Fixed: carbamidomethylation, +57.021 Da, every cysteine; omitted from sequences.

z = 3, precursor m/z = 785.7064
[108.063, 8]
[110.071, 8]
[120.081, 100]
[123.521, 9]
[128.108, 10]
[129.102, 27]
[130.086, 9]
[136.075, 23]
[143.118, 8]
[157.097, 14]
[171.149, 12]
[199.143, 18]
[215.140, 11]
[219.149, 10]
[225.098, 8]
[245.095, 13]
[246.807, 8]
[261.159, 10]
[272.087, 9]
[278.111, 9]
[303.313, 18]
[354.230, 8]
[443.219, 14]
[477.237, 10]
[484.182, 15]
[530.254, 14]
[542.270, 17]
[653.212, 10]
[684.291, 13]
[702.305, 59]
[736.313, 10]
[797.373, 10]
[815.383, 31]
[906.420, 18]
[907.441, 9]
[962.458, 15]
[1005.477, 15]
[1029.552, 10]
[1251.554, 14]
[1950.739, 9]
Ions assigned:
y4: 443.219
y5 +S: 530.254
y7 +GD: 702.305
y8 +L: 815.383
y9 +F: 962.458
y12 +SSD: 1251.554
b2 +GV: 157.097
b9: 906.420
b10 +V: 1005.477
y7-H2O: 684.291
y8-H2O: 797.373
a2: 129.102
int. VV-CO: 171.149
int. VV: 199.143
int. SH: 225.098
int. FL: 261.159
imm H: 110.071
imm F: 120.081
imm Y: 136.075
Ranked matches:
1. GVLGYTEDAVVSSDFLGDSHSSI (0.90)
Formula: C102H155N25O39 | Theoretical neutral mass: 2354.0914 Da | Precursor error: +2.5 ppm | Share of listed intensity explained: 66% | Bonds covered: 9 of 22 | Observed mass: 2354.097 Da | Cleavage: one end was not made by the enzyme | Order not fixed by the main ion series: G1-V2, L3-A9, S12-D14, G17-D18, H20-I23

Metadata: Proteolysis: trypsin. Precursor fragmentation: HCD.